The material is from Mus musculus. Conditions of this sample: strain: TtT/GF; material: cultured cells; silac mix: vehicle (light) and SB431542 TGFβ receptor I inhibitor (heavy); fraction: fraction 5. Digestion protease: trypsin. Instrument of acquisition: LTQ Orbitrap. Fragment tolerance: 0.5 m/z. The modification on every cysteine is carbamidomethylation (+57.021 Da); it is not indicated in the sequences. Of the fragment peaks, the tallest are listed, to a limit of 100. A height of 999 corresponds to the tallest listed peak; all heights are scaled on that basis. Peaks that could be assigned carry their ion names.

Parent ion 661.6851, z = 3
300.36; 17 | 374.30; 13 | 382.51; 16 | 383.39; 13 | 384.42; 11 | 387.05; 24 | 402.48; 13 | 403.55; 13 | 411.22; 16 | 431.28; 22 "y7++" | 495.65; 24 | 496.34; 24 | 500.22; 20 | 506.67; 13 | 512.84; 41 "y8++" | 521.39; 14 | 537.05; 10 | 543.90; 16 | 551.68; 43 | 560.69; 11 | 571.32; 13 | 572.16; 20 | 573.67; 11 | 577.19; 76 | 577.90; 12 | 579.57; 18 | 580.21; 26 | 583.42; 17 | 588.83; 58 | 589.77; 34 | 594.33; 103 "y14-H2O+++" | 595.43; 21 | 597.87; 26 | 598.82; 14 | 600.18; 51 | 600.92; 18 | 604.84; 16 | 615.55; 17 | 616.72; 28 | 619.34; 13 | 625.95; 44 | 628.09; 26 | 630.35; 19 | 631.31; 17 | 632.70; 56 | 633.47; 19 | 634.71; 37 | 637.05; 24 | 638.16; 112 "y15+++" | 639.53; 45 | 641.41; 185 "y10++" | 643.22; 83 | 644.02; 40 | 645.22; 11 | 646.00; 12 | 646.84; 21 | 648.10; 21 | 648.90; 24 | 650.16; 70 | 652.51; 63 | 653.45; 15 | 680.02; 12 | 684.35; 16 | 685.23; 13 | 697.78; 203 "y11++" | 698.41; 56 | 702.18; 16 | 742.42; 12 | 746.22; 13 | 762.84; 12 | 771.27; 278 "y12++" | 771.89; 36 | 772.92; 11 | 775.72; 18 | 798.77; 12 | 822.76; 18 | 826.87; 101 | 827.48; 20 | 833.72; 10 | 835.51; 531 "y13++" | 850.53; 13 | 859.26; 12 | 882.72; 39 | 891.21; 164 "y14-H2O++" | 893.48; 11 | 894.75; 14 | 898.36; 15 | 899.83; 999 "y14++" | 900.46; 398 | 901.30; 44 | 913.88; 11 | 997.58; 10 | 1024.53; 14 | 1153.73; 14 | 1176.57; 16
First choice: ALEQFLQEYFDGNLK(+6)R(+6), secure
PTMs: a heavy SILAC label on K15 and a heavy SILAC label on R16
Error: +1.7 ppm
Share of listed intensity explained: 52%
Bonds covered: 8 of 15
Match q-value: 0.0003
Protein: Protein disulfide-isomerase A3 (Pdia3, P27773)
Residues: 348-363
Measured neutral mass: 1982.033 Da
Residues whose order the peaks leave open: Q7-E8, F10-R16